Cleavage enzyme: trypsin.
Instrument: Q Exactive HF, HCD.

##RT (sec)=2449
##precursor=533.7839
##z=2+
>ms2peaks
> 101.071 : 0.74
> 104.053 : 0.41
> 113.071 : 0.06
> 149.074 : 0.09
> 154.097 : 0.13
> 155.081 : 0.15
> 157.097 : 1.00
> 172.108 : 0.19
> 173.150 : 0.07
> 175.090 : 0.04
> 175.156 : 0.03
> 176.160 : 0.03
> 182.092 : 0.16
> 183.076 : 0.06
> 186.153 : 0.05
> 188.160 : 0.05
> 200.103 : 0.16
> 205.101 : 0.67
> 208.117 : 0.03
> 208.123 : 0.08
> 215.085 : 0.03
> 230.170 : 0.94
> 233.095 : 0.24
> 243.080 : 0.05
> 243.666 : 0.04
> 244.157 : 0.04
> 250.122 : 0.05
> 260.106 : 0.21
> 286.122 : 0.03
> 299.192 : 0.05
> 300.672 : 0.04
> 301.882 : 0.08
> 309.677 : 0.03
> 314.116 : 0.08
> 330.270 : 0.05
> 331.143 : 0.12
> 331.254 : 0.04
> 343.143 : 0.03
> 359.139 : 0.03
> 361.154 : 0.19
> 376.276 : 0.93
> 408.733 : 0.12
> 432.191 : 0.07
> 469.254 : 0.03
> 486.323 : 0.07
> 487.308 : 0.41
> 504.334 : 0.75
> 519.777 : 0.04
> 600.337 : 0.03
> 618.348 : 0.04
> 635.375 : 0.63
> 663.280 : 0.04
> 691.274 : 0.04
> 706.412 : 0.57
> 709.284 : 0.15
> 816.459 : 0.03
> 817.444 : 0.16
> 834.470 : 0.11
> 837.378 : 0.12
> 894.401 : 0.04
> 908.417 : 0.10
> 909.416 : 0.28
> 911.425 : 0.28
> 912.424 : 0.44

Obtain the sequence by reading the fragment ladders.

Precursor neutral mass is 1065.553 Da (m/z 533.7839, charge state 2+).

y-ion ladder, read starting at the C-terminus, from H2O plus a proton (19.018):
y1 376.276: +357.258 = K(+229.16)
y2 504.334: +128.058 = Q
y3 635.375: +131.041 = M
y4 706.412: +71.037 = A
y5 834.470: +128.058 = Q
From the last y ion to the intact peptide (MH+): 232.09 = a gap that may be M + T (this step gives no order)

b-ion series, N-terminus onward, starting at 1.007 (a proton):
b2 233.095: +232.088 = a gap that may be M + T (this step gives no order)
b3 361.154: +128.059 = Q
b4 432.191: +71.037 = A
From the last b ion up to MH+ less water: 616.36 = an unread stretch

Sequence with mass gaps: [232.088]QAMQK(+229.16).

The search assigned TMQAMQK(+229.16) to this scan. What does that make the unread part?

232.088 = TM (calculated 232.088)
Whole peptide: calculated 1065.551 Da, measured 1065.553.

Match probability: 99%
Peak assignments:
y1 +K(+229.16)	376.276
y2 +Q	504.334
y3 +M	635.375
y4 +A	706.412
y5 +Q	834.470
b2 +TM	233.095
b3 +Q	361.154
b4 +A	432.191
y2-H2O	486.323
y2-NH3	487.308
y3-NH3	618.348
y5-NH3	817.444
b2-H2O	215.085
b3-H2O	343.143
a2	205.101
internal-QA-CO	172.108
internal-QA	200.103
internal-MQ	260.106
internal-MQA	331.143
immonium Q	101.071
immonium M	104.053
whole tag	230.170